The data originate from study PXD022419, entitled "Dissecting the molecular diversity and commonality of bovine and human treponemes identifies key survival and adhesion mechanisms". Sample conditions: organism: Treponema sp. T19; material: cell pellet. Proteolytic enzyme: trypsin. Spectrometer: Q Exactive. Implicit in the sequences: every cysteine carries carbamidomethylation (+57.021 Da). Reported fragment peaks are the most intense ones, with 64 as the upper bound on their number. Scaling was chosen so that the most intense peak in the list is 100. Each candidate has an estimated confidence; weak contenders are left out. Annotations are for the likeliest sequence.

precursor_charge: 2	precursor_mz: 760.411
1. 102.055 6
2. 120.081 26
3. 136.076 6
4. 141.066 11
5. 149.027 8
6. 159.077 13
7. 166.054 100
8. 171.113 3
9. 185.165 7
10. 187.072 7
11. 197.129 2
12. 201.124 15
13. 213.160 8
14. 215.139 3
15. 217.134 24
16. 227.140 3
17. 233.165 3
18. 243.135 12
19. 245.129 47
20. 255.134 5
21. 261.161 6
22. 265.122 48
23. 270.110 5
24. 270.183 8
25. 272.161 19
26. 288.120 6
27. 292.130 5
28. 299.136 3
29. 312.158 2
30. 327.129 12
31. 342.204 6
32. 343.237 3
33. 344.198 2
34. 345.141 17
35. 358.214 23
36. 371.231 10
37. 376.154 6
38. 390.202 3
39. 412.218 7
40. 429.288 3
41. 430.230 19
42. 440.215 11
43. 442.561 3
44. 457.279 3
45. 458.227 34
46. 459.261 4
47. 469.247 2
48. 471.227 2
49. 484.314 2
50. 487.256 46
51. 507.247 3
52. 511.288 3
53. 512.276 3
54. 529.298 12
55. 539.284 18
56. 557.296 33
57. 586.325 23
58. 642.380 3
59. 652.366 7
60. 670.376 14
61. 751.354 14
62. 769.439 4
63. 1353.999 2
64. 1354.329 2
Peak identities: 166.054 -> y1 +M[Oxidation], 265.122 -> y2 +V, 507.247 -> y4 +LE, 187.072 -> b2 +N[Deamidated]A, 288.120 -> b3 +T, 345.141 -> b4 +G, 458.227 -> b5 +L, 557.296 -> b6 +V, 670.376 -> b7 +I, 769.439 -> b8 +V, 201.124 -> y2-CH4SO, 376.154 -> y3-H2O, 270.110 -> b3-H2O, 327.129 -> b4-H2O, 440.215 -> b5-H2O, 539.284 -> b6-H2O, 652.366 -> b7-H2O, 159.077 -> a2, 430.230 -> a5, 529.298 -> a6, 642.380 -> a7, 171.113 -> internal GL, 185.165 -> internal LV-CO, 197.129 -> internal VP, 213.160 -> internal LV, 215.139 -> internal LE-CO, 217.134 -> internal PF-CO, 233.165 -> internal FL-CO, 243.135 -> internal LE, 245.129 -> internal PF, 261.161 -> internal FL, 270.183 -> internal GLV, 272.161 -> internal TGL, 342.204 -> internal LEV, 344.198 -> internal VPF, 358.214 -> internal PFL, 371.231 -> internal TGLV, 390.202 -> internal FLE, 457.279 -> internal IVPF, 487.256 -> internal PFLE, 586.325 -> internal PFLEV, 102.055 -> E immonium, 120.081 -> F immonium
Proposed sequence: N[Deamidated]ATGLVIVPFLEVM[Oxidation]
Estimated confidence: 99%
PTMs: deamidation on N1 and oxidation on M14
Chemical formula: C70H114N14O21S
Matched intensity: 88%
Measured neutral mass: 1518.807 Da
Order taken from the database: N1-A2, P9-F10, L11-E12